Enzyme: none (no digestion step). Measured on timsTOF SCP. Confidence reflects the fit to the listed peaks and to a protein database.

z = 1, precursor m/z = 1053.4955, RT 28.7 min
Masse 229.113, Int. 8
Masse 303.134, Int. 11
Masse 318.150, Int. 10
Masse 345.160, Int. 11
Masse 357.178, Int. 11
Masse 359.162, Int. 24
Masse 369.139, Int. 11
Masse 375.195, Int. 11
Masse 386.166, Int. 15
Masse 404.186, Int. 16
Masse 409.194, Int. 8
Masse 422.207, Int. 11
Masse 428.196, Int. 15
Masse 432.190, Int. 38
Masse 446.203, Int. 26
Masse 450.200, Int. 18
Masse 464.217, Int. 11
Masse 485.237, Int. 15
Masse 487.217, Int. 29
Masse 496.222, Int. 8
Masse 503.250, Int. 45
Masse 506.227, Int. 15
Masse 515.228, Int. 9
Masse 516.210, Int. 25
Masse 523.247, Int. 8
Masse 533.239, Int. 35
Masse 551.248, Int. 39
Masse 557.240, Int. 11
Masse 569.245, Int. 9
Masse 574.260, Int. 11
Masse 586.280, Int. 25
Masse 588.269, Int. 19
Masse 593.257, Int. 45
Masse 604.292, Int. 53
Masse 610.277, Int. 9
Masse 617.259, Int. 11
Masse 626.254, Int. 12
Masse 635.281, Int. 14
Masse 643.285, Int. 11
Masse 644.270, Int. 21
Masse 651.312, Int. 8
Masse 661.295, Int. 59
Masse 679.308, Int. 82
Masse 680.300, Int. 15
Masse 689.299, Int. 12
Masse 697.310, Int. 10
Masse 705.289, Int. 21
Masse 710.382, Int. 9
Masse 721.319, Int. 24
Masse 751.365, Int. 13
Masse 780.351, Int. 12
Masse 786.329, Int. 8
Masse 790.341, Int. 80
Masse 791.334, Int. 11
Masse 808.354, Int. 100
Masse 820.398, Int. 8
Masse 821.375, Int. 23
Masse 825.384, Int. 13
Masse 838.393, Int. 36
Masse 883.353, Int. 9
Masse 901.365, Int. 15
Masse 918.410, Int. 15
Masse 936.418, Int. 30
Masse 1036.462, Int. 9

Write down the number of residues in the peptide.
It has 9 residues.

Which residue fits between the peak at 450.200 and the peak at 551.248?
The peaks are 101.048 apart, matching threonine (T) with residue mass 101.048.

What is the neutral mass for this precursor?
It is 1052.488 Da, since (m/z − 1.00728) × 1 gives that value.

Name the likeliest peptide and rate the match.
SQSFTQEQV
Confidence: very high

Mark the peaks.
808.35 -> b7; 679.31 -> b6; 790.34 -> b7-18; 661.30 -> b6-18; 604.29 -> y5; 503.25 -> y4; 551.25 -> b5; 432.19 -> b4-18; 838.39 -> y7; 533.24 -> b5-18; 936.42 -> b8; 487.22 -> int. TQEQ; 586.28 -> y5-18; 359.16 -> int. TQE; 821.38 -> y7-17; 450.20 -> b4; 386.17 -> int. QEQ; 506.23 -> int. FTQE; 918.41 -> b8-18; 680.30 -> b6 M+1; 485.24 -> y4-18; 751.37 -> y6; 780.35 -> a7; 303.13 -> b3; 464.22 -> int. QSFT; 422.21 -> a4; 375.20 -> y3; 357.18 -> y3-18; 791.33 -> b7-17; 1036.46 -> precursor-17; 523.25 -> a5; 651.31 -> a6; 820.40 -> y7-18